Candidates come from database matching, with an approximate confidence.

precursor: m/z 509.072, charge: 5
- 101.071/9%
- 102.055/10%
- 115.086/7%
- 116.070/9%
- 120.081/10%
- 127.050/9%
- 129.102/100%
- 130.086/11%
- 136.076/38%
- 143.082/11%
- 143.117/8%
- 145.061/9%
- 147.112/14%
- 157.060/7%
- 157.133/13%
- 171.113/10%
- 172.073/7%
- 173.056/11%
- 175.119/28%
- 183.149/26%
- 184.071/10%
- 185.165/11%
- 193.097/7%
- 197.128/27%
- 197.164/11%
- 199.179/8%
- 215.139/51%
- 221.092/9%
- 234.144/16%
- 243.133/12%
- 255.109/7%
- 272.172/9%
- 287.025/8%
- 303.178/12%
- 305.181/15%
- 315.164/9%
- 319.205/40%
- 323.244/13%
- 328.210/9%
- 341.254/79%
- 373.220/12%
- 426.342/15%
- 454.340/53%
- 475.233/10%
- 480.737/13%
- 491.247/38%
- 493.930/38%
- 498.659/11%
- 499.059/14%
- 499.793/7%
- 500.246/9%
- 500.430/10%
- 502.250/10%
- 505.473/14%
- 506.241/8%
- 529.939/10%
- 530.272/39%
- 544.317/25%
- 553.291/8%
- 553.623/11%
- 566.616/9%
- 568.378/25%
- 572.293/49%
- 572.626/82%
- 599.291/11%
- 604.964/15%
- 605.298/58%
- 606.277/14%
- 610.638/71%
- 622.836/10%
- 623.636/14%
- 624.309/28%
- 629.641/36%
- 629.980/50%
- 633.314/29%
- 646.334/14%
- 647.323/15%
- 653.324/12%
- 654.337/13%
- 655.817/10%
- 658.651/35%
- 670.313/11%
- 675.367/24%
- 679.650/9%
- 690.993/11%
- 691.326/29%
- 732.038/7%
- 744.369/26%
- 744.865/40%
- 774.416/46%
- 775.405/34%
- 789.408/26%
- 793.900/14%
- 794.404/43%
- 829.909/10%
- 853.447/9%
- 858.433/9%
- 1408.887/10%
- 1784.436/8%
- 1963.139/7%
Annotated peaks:
mz,ion
147.112,y_1 +K
234.144,y_2 +S
305.181,y_3 +A
491.247,y_5 +GE
606.277,y_6 +N[Deamidated]
480.737,y_10++
622.836,y_12++ +RK
744.865,y_14++ +ED
794.404,y_15++ +V
529.939,y_15+++
829.909,y_16++ +A
553.623,y_16+++
858.433,y_17++ +G
572.626,y_17+++
610.638,y_18+++ +N
629.641,y_19+++ +G
658.651,y_20+++ +S
341.254,b_3 +KLV
454.340,b_4 +I
568.378,b_5 +N
328.210,b_6++ +S
129.102,y_1-H2O
130.086,y_1-NH3
323.244,b_3-H2O
319.205,b_6-H2O++
426.342,a_4
505.473,precursor-H2O^5
315.164,INS internal
500.246,VEDR internal
102.055,Imm-E
629.980,y_19+++ 13C
Match: KLVINSGNGAVEDRKPSGLN[Deamidated]GEASK [0.98]
Mods: deamidation on N20
Elemental formula: C106H181N33O39
Theoretical neutral mass: 2540.3194 Da
Bonds covered: 16 of 24
Protein: CD44 antigen (CD44, P16070)
Taxon: Homo sapiens
Measured neutral mass: 2540.324 Da
Residues the ladder does not order: K1-V3, E12-D13, R14-K15, P16-L19, G21-E22

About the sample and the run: Biological source: Homo sapiens. Sample conditions: clinical group: acute myeloid leukemia; method: Q Exactive LC-MS/MS. Protein cleavage by trypsin. Ion dissociation was performed by HCD.